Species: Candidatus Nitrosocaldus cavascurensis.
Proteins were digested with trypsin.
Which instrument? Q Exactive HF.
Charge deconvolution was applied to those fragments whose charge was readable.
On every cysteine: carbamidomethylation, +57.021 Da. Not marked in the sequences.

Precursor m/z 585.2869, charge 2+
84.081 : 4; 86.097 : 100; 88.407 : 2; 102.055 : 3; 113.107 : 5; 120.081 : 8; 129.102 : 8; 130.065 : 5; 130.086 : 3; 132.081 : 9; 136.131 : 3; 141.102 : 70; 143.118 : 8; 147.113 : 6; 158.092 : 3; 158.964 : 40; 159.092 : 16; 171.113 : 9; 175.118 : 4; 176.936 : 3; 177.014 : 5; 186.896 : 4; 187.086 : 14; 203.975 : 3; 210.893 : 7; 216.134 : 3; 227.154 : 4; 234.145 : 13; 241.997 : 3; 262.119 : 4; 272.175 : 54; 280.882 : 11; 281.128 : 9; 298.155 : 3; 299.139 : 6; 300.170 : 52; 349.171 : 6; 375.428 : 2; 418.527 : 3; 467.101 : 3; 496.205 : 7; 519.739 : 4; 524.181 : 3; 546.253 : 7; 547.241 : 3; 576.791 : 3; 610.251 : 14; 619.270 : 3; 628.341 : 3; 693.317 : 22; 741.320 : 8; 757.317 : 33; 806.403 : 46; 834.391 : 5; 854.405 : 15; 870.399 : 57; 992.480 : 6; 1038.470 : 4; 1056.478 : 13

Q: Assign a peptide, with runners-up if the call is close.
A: IWLFNM[Oxidation]DSK [secure, 99%]

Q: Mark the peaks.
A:
Imm-L/I	86.10
y7	870.40
a2	272.18
b2	300.17
y7-64	806.40
y6	757.32
y6-64	693.32
Imm-W	159.09
y5	610.25
y8	1056.48
y2	234.15
Imm-F	120.08
y1-18	129.10
y4	496.21
y5-64	546.25
y1	147.11
y3	349.17
y8-64	992.48
Imm-K-17	84.08
y8-18^2	519.74
internal-FN	262.12
y8-18	1038.47
y1-17	130.09
y2-18	216.13
internal-FNM[Oxidation]D	524.18